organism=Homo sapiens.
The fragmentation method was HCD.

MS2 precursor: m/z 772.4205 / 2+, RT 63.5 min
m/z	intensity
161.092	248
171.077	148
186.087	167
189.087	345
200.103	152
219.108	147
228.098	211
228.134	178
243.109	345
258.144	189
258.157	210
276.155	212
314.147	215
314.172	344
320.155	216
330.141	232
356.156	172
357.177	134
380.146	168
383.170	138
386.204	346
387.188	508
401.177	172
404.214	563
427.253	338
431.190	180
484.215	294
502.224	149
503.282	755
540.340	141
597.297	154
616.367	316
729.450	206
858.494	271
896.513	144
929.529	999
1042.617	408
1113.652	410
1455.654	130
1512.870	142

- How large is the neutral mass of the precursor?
  Multiplying (m/z − 1.00728) by 2 gives a neutral mass of 1542.826 Da.

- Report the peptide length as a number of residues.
  Peptide length = 15 residues.

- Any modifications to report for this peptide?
  Negative.

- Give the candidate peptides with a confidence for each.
  1. TSGGQALAELIVQEK (prob. 99%)

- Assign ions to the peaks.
  276.155: y2, 404.214: y3, 503.282: y4, 616.367: y5, 729.450: y6, 858.494: y7, 929.529: y8, 1042.617: y9, 1113.652: y10, 189.087: b2, 431.190: b5, 502.224: b6, 258.144: y2-H2O, 386.204: y3-H2O, 387.188: y3-NH3, 171.077: b2-H2O, 228.098: b3-H2O, 484.215: b6-H2O, 597.297: b7-H2O, 161.092: a2, 186.087: GQ internal, 200.103: QA internal, 228.134: VQ internal, 243.109: GGQ internal, 314.147: GGQA internal, 314.172: LAE internal, 330.141: SGGQ internal, 357.177: VQE internal, 427.253: LAEL internal

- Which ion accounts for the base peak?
  The m/z 929.529 peak is y8, meaning the last 8 residues (AELIVQEK), charge 1+.